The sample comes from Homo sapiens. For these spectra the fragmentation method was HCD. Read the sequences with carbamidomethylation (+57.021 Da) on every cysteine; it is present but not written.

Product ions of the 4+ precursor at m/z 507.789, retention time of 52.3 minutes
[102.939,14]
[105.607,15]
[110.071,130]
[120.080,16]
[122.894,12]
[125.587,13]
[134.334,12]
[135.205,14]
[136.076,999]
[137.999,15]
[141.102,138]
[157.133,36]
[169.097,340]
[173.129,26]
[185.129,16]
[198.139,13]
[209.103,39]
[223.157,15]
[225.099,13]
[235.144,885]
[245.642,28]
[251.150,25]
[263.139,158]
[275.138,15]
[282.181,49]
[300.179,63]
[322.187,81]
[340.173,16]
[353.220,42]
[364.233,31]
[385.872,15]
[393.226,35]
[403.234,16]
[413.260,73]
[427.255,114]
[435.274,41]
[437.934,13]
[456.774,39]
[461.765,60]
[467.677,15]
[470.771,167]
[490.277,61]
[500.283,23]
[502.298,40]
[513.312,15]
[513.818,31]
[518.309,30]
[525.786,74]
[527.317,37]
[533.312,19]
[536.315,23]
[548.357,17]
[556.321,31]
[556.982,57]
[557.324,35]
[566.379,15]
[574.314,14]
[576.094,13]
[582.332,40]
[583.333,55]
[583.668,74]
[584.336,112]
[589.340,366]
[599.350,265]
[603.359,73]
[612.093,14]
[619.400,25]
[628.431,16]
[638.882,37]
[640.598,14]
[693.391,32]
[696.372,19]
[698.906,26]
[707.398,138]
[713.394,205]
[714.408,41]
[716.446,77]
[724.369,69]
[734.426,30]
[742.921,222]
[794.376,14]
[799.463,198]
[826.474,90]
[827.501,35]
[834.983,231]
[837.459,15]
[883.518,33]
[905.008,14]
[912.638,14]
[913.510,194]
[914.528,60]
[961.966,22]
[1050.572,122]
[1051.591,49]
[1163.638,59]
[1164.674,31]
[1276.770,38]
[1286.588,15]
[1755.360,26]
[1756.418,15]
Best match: YVPAIAHLIHSLNPVREV
Match confidence: firm
Modifications: none; Formula: C94H150N26O24; Calculated mass: 2027.1316 Da; Explained intensity: 75%; Protein: Probable serine carboxypeptidase CPVL (CPVL, Q9H3G5); Residues: 209-226
Fragment ions: imm H 110.071 | imm Y 136.076 | int(PA-CO) 141.102 | int(AI-CO) 157.133 | int(PA) 169.097 | int(AI) 185.129 | int(AH) 209.103 | int(HL-CO) 223.157 | int(HS) 225.099 | a2 235.144 | int(HL) 251.150 | b2 263.139 | int(PAI) 282.181 | y5++ 300.179 | int(IAH) 322.187 | int(PAIA) 353.220 | int(HLI) 364.233 | int(AIAH) 393.226 | y3 403.234 | int(IAHL) 435.274 | int(PAIAH) 490.277 | y4 502.298 | y9++ 525.786 | y14+++ 533.312 | y15+++ 556.982 | y10++ 582.332 | y16+++ 589.340 | y5 599.350 | int(PAIAHL) 603.359 | y11++ 638.882 | y6-NH3 696.372 | y12++ 707.398 | y6 713.394 | y13++ 742.921 | y14++ 799.463 | y7 826.474 | y15++ 834.983 | y16++ 883.518 | y8 913.510 | y9 1050.572 | y10 1163.638